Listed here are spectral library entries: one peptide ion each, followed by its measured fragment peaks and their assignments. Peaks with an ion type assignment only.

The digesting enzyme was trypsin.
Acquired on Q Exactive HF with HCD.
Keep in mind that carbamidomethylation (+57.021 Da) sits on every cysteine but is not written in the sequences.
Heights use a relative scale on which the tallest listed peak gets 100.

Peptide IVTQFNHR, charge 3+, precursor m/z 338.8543
120.080 11 imm. F
158.093 3 y_1-NH3
173.129 17 internal VT-CO
175.119 28 y_1
183.113 5 internal VT-H2O
185.165 45 a_2
201.123 9 internal VT
202.121 3 internal TQ-CO
212.103 5 internal TQ-H2O
213.160 7 b_2
230.113 23 internal TQ
287.148 5 y_4^2
295.152 5 y_2-NH3
312.178 11 y_2
342.665 31 y_5-NH3^2
351.177 10 y_5^2
392.697 8 y_6-H2O^2
401.701 30 y_6^2
409.195 5 y_3-NH3
426.220 25 y_3
451.238 3 y_7^2
556.262 10 y_4-NH3
573.289 100 y_4
684.323 17 y_5-NH3
701.347 42 y_5
784.382 3 y_6-H2O
785.369 3 y_6-NH3
802.398 20 y_6
Reliability: confident

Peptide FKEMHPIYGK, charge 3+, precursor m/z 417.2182
120.081 93 imm. F
129.102 100 y_1-H2O
130.086 17 y_1-NH3
136.076 33 imm. Y
147.113 19 y_1
183.149 15 internal PI-CO
186.124 5 y_2-H2O
204.134 20 y_2
211.144 9 internal PI
269.106 5 internal MH
276.171 4 b_2
289.171 17 y_5^2
357.701 7 y_6^2
367.198 28 y_3
380.137 8 internal EMH-H2O
398.149 10 internal EMH
478.737 8 y_8-H2O^2
480.283 8 y_4
487.740 4 y_8^2
526.242 8 internal KEMH
551.787 7 y_9^2
577.335 32 y_5
673.312 9 b_5
714.394 4 y_6
974.484 3 y_8
Reliability: confident

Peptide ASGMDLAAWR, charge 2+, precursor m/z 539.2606
131.081 31 a_2
141.066 15 b_2-H2O
158.092 5 y_1-NH3
159.076 24 b_2
159.092 9 imm. W
161.074 9 internal GM-CO
175.119 30 y_1
189.068 6 internal GM
198.087 42 b_3-H2O
201.123 22 internal DL-CO
216.098 15 b_3
229.118 14 internal DL
247.074 6 internal MD
304.095 12 internal GMD
344.171 9 y_2-NH3
361.199 13 y_2
391.127 9 internal SGMD
415.207 5 y_3-NH3
432.234 28 y_3
503.272 65 y_4
616.355 59 y_5
731.382 100 y_6
862.424 18 y_7
919.444 65 y_8
1006.477 12 y_9
Reliability: confident